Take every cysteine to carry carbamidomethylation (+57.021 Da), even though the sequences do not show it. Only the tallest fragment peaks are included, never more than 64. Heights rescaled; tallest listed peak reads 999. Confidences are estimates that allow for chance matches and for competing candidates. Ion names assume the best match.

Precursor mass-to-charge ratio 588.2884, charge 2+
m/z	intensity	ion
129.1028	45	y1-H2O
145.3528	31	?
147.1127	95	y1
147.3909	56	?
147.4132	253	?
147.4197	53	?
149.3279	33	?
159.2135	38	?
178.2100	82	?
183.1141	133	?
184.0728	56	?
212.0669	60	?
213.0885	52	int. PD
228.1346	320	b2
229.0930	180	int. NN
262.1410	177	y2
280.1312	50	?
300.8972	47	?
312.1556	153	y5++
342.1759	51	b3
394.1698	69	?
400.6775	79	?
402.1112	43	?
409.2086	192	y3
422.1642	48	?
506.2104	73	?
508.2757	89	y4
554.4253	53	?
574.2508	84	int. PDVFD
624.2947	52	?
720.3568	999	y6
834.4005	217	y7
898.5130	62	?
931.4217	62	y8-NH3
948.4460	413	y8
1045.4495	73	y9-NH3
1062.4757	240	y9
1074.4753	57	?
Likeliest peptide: LNNNPDVFDK
Match probability: 99%
Theoretical neutral mass: 1174.5619 Da | Precursor mass error: +0.3 ppm | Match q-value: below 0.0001 | Precursor neutral mass: 1174.562 Da

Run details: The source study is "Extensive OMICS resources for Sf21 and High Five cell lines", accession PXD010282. Species listed for the study: Spodoptera frugiperda and Trichoplusia ni. Sample conditions: strain: High Five; material: cells; extract: tryptic peptides, high pH reversed-phase prefractionated; method: MaxQuant Andromeda peak list, HCD FTMS. Proteins were cut into peptides with trypsin. Note that fragments of known charge are reported as if singly charged.